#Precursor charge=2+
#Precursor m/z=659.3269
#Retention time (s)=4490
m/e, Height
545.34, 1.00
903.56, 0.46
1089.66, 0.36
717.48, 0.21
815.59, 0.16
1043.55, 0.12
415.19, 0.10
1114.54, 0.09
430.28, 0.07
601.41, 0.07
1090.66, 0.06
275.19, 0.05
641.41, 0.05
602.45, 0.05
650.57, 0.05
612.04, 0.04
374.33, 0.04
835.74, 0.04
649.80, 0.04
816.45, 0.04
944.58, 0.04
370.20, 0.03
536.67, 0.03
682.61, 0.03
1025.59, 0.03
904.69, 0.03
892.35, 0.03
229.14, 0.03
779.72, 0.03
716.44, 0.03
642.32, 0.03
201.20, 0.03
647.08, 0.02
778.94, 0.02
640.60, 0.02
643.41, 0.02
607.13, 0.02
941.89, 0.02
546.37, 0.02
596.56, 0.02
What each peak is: 201.20 = a2 | 229.14 = b2 | 275.19 = y3 | 374.33 = y4 | 415.19 = b3 | 545.34 = y9++ | 601.41 = b4 | 650.57 = parent-H2O++ | 716.44 = b5 | 717.48 = y7 | 903.56 = y8 | 904.69 = y8 M+1 | 944.58 = b7 | 1025.59 = b8-H2O | 1043.55 = b8 | 1089.66 = y9 | 1090.66 = y9 M+1 | 1114.54 = b9
Rank 1: DIWWDDLVAGK
Probability correct: 99%
Competing matches: none found
Modified residues: none
Calculated mass: 1316.6401 Da
Explained intensity: 76%
Bond coverage: 7 of 10
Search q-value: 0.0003
Order taken from the database: D1-I2, D6-L7, G10-K11

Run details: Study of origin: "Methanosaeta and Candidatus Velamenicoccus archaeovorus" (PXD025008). Conditions of this sample: run type: fraction series; organism: Methanosaeta and Candidatus Velamenicoccus archaeovorus (enrichment culture); material: cells; medium: methanogenic medium with limonene as carbon source; fraction: gel slice 10. Proteins were subjected to digestion with trypsin. Instrument: LTQ Orbitrap Velos; fragmentation: CID. Fragment tolerance: 0.5 m/z.